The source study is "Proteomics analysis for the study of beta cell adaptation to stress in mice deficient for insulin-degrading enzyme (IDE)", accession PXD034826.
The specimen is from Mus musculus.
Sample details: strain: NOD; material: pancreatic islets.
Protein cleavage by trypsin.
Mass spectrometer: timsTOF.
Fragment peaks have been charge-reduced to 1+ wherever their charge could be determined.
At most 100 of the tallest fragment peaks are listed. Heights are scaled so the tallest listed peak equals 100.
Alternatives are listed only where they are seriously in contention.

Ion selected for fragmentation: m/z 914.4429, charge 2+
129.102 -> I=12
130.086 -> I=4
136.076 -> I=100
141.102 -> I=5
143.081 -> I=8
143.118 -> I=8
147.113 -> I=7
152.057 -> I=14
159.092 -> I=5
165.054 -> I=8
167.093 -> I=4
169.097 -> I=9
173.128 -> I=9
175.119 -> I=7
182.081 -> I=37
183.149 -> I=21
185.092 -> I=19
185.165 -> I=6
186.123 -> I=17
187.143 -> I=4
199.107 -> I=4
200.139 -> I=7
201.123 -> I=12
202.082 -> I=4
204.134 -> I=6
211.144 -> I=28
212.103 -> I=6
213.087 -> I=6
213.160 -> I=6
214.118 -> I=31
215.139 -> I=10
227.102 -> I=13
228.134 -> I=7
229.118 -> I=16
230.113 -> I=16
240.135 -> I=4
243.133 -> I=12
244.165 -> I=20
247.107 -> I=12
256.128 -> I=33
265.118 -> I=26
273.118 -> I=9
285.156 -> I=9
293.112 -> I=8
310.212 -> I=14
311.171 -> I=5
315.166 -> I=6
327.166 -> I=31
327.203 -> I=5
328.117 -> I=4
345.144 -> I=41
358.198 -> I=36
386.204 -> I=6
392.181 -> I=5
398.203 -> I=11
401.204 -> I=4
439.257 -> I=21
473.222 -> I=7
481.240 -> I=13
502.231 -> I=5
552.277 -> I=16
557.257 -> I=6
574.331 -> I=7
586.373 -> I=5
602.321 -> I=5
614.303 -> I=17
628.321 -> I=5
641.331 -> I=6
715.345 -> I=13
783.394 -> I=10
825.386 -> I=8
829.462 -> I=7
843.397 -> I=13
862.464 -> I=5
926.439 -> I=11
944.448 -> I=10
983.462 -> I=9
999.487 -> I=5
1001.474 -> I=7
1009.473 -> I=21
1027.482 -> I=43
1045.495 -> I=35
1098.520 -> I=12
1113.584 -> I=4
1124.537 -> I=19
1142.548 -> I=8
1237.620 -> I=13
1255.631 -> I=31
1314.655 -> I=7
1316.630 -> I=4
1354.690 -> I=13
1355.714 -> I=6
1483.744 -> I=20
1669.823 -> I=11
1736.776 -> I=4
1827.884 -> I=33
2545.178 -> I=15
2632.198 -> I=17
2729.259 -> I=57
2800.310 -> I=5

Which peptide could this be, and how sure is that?
LEAYHTQTTPLVEYY
Estimated confidence: 99%

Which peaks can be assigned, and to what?
y1+ 182.081; y2+ 345.144; y6+ 783.394; b2+ 243.133; b6+ 715.345; b7+ 843.397; b8+ 944.448; b9+ 1045.495; b10+ 1142.548; b11+ 1255.631; b11++ 628.321; b12+ 1354.690; b13+ 1483.744; b7-H2O+ 825.386; b8-H2O+ 926.439; b9-H2O+ 1027.482; b10-H2O+ 1124.537; b11-H2O+ 1237.620; a2+ 215.139; precursor+ 1827.884; int(PLV) 310.212; int(VEY) 392.181; int(PLVE) 439.257; int(PLVEY) 602.321; Imm-Y 136.076

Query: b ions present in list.
b2, b6, b7, b8, b9, b10, b11, b12 and b13.

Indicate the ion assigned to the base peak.
m/z 136.076 = Imm-Y; the immonium ion of tyrosine.

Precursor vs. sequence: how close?
The mass error is -0.8 ppm, as the calculated m/z is 914.4436.

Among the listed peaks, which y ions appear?
y1, y2 and y6.